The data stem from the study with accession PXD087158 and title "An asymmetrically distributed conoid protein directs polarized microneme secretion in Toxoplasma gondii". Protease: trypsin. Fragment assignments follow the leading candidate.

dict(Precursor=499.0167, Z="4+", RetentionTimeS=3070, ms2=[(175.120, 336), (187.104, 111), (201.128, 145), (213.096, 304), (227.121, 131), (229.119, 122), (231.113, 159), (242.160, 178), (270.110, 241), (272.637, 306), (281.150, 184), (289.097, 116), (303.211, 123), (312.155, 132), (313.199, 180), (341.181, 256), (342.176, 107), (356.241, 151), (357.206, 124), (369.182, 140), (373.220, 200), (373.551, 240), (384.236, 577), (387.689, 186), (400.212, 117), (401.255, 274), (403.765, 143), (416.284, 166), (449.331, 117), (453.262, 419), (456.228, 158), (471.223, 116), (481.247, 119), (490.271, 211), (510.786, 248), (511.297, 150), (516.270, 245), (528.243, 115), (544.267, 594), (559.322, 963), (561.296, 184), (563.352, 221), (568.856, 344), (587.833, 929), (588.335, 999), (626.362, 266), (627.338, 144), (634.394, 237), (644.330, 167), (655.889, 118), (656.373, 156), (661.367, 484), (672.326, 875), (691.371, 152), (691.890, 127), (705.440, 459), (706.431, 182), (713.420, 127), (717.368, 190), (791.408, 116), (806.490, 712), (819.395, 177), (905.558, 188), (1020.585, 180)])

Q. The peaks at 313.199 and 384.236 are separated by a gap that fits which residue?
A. The step is 71.037; alanine (A) has residue mass 71.037 and matches it.

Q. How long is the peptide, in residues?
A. Length: 18 residues.

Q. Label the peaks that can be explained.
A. 175.120 y1; 303.211 y2; 705.440 y6; 806.490 y7; 905.558 y8; 1020.585 y9; 559.322 y10^2; 373.220 y10^3; 587.833 y11^2; 661.367 y12^2; 313.199 b3; 384.236 b4; 544.267 b5; 272.637 b5^2; 672.326 b6; 819.395 b7; 356.241 a4; 516.270 a5; 644.330 a6; 270.110 int. GPD; 289.097 int. C[+57.0215]Q; 312.155 int. PDV; 373.551 y10^3 13C; 588.335 y11^2 13C

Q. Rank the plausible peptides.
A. RGVAC[+57.0215]QFGPDVTAAFLKR
Reliability: very strong